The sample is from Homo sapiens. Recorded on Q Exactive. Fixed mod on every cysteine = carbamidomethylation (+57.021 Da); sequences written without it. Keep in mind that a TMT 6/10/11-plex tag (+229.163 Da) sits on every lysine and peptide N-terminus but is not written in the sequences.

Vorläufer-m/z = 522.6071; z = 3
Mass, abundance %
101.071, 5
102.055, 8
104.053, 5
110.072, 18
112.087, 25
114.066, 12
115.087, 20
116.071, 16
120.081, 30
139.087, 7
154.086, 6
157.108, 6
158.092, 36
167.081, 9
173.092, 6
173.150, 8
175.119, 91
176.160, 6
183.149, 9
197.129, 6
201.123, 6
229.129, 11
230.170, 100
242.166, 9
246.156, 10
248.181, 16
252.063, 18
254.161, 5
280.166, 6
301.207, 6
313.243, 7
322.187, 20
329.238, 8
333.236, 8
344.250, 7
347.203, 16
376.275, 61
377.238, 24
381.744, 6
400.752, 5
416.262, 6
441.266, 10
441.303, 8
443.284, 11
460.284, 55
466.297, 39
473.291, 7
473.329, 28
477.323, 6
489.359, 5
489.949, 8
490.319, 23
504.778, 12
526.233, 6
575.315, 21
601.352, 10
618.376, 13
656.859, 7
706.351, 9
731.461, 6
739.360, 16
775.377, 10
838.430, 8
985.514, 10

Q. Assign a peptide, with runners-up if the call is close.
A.
* PRPLS[+79.9663]MDLTAR, 99%

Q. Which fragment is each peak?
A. 104.053 [imm(M)] | 112.087 [imm(R-NH3)] | 157.108 [y1-H2O] | 158.092 [y1-NH3] | 175.119 [y1] | 229.129 [y2-NH3] | 230.170 [intact tag] | 242.166 [b2^2] | 246.156 [y2] | 347.203 [y3] | 381.744 [b5-H3PO4^2] | 460.284 [y4] | 466.297 [b2-NH3] | 489.949 [p-H3PO4^3] | 504.778 [b7-H3PO4^2] | 575.315 [y5] | 706.351 [y6] | 775.377 [y7-H3PO4] | 985.514 [y9-H3PO4]